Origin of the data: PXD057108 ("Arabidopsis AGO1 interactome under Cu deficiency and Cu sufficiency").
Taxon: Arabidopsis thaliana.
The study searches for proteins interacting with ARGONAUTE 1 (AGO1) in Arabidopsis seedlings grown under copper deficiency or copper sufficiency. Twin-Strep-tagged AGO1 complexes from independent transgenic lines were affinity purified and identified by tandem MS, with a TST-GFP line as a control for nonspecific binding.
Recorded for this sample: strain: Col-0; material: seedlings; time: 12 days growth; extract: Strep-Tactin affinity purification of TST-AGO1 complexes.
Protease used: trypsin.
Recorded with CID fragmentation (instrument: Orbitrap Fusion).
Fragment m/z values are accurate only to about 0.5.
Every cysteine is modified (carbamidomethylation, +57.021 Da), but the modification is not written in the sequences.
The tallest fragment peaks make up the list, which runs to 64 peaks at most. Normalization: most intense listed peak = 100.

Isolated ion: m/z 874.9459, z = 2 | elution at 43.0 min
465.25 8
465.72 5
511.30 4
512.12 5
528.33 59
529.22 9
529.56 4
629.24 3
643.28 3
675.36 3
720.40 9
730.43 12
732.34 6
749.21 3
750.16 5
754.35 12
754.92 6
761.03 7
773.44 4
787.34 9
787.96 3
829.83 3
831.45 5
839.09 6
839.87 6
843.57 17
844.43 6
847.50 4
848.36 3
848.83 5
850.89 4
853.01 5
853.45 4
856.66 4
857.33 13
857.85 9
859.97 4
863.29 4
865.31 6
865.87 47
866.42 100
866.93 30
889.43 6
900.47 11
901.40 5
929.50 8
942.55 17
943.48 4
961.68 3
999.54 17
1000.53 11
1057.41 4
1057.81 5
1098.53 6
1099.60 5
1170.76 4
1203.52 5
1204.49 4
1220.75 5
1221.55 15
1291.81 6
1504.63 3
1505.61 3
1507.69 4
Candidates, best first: {"QISEAYDVLSDPQKR": 0.99}
Modified residues: none
Formula: C75H121N21O27
Monoisotopic mass: 1747.8741 Da
Precursor error: +1.8 ppm
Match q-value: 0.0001
Fragment assignments:
m/z 866.42: prec-H2O^2
m/z 528.33: y4
m/z 942.55: y8
m/z 843.57: y7
m/z 1221.55: b11
m/z 730.43: y6
m/z 754.35: y13^2
m/z 529.22: b5
m/z 844.43: y7 isotope
m/z 889.43: b8-NH3
m/z 1291.81: y11
m/z 1220.75: y10
m/z 1507.69: y13
m/z 943.48: y8 isotope
m/z 675.36: b6-NH3
m/z 643.28: y5